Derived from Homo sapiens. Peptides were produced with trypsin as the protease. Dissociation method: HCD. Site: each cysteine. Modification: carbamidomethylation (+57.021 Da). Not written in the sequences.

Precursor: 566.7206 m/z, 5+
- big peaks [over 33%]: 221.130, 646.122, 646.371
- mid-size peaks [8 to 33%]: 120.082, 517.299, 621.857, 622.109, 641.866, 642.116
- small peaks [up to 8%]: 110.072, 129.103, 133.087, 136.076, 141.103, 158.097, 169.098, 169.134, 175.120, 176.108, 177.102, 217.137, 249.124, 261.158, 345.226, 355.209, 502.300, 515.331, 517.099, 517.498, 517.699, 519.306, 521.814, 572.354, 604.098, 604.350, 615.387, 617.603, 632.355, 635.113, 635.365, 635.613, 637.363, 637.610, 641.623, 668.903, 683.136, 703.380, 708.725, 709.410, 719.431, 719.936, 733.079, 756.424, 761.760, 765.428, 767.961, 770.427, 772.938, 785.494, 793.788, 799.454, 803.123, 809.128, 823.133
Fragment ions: H immonium (110.072), F immonium (120.082), Y immonium (136.076), y1 (175.120), a2 (221.130), b2 (249.124), y3 (345.226), y7^2 (355.209), y5 (515.331), y23^5 (517.099), y23^5 iso1 (517.299), y23^5 iso2 (517.498), y23^5 iso3 (517.699), y10^2 (519.306), y6 (572.354), y12^2 (632.355), b11-NH3^2 (637.363), y7 (709.410), y14^2 (770.427)
Best hit: TFPALSTRFIRIYPERATHGGLGLR
Reliability: 90%
Could also be: none
Calculated mass: 2828.5562 Da; Mass error: +3.7 ppm; Protein: Neuropilin-1 (NRP1, O14786); Location: 553-577; Measured neutral mass: 2828.567 Da